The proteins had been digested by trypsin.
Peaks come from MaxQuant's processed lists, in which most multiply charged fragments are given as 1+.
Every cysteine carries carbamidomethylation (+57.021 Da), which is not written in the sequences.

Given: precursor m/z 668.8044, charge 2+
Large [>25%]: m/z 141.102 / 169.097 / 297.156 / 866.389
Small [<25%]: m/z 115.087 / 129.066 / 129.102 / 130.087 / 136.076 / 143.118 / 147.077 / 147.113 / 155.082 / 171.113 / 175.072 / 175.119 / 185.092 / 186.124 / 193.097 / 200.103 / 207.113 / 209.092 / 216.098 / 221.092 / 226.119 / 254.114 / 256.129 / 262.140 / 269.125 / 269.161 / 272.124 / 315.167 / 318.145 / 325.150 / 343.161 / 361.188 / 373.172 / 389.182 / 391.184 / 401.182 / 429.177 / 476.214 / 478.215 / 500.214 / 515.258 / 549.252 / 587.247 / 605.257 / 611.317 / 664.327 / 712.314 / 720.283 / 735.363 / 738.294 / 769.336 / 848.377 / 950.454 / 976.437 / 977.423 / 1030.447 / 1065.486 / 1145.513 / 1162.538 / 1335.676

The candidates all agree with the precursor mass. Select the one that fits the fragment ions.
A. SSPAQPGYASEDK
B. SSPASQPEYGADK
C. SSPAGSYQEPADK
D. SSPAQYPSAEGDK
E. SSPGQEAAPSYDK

Choice A, SSPAQPGYASEDK.

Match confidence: near certain
What each peak is:
ion	m/z
y1-H2O	129.102
y1-NH3	130.087
imm Y	136.076
internal-PA-CO	141.102
a2	147.077
y1	147.113
internal-PG	155.082
internal-PA	169.097
b2	175.072
internal-SP	185.092
internal-GY-CO	193.097
internal-AQ	200.103
internal-GY	221.092
internal-QP	226.119
b3-H2O	254.114
internal-SPA	256.129
y2	262.140
b3	272.124
internal-PAQ	297.156
a4	315.167
internal-PGY	318.145
b4-H2O	325.150
b4	343.161
y3-H2O	373.172
internal-PGYA	389.182
y3	391.184
internal-PGYAS	476.214
y4	478.215
y5	549.252
internal-PGYASE	605.257
y6	712.314
y7	769.336
y8-H2O	848.377
y8	866.389
y9-H2O	976.437
y9-NH3	977.423
y10	1065.486
y11-NH3	1145.513
y11	1162.538